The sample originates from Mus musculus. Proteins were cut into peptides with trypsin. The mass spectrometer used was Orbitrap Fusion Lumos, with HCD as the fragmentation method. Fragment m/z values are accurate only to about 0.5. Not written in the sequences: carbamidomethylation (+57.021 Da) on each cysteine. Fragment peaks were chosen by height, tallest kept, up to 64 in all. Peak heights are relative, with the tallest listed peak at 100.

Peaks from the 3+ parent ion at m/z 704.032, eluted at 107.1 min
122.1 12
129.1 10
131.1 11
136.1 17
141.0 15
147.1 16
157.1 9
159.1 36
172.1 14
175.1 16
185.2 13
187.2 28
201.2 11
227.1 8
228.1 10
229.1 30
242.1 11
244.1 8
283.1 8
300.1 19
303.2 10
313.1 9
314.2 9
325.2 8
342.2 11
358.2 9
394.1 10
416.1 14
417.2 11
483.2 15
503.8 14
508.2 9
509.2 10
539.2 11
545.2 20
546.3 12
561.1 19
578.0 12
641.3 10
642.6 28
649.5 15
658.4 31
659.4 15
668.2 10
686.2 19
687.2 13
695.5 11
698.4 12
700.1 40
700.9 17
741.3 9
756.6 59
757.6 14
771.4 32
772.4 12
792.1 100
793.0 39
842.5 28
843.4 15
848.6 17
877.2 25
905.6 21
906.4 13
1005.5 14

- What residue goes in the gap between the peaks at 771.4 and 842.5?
  The gap comes to 71.1. The residue that fits is alanine (A), residue mass 71.0.

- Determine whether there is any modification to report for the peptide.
  No modifications to list.

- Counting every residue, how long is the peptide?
  19 residues.

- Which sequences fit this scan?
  {"GENGGLALDYDYALLELKR": "99%"}

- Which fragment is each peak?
  136.1 Y immonium; 157.1 y1-H2O; 159.1 a2; 175.1 y1; 187.2 b2; 283.1 b3-H2O; 303.2 y2; 358.2 b4; 416.1 y3; 545.2 y4; 561.1 y9²⁺; 641.3 y5-NH3; 642.6 y10²⁺; 658.4 y5; 659.4 y5 isotope; 700.1 y11²⁺; 756.6 y12²⁺; 771.4 y6; 772.4 y6 isotope; 792.1 y13²⁺; 842.5 y7; 843.4 y7 isotope; 848.6 y14²⁺; 877.2 y15²⁺; 905.6 y16²⁺; 1005.5 y8

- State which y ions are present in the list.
  y1, y2, y3, y4, y5, y6, y7, y8, y9, y10, y11, y12, y13, y14, y15 and y16.